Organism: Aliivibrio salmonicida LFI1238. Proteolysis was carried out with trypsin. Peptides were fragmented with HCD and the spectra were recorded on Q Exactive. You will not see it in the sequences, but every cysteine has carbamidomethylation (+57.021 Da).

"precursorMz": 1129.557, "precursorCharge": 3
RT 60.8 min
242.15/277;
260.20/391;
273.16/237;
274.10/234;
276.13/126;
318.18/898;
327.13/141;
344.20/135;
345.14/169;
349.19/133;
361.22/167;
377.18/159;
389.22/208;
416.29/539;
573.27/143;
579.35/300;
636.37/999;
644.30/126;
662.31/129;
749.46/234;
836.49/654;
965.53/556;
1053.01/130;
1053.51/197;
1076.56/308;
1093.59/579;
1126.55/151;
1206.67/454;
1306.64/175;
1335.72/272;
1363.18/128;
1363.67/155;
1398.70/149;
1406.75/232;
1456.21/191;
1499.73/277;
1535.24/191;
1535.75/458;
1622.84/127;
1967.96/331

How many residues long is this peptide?
33 residues in total.

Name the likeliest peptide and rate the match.
FGIASDALNFVFHGGSGSSEAEIQESIGYGVIK
Match confidence: secure
Competing matches: none in contention

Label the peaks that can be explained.
242.15 (int(IQ)); 260.20 (y2+); 274.10 (int(ASD)); 318.18 (b3+); 327.13 (int(QES-H2O)); 345.14 (int(QES)); 361.22 (a4+); 377.18 (int(GYGV)); 389.22 (b4+); 416.29 (y4+); 573.27 (b6-H2O+); 579.35 (y5+); 636.37 (y6+); 644.30 (b7-H2O+); 662.31 (b7+); 749.46 (y7+); 836.49 (y8+); 965.53 (y9+); 1053.01 (y21++); 1053.51 (y21++ isotope); 1076.56 (y10-NH3+); 1093.59 (y10+); 1126.55 (y22++); 1206.67 (y11+); 1306.64 (y25++); 1335.72 (y12+); 1363.18 (y26++); 1398.70 (y27++); 1406.75 (y13+); 1456.21 (y28++); 1499.73 (y29++); 1535.24 (y30++); 1535.75 (y30++ isotope); 1622.84 (y15+); 1967.96 (y20+)

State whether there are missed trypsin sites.
The peptide contains none.

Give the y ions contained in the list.
y2, y4, y5, y6, y7, y8, y9, y10, y11, y12, y13, y15, y20, y21, y22, y25, y26, y27, y28, y29 and y30.

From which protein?
Fructose-bisphosphate aldolase (fbaA, B6EMW3), residues 252 to 284.

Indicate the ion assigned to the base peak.
m/z 636.37, ion y6+, the last 6 residues (GYGVIK), charge 1+.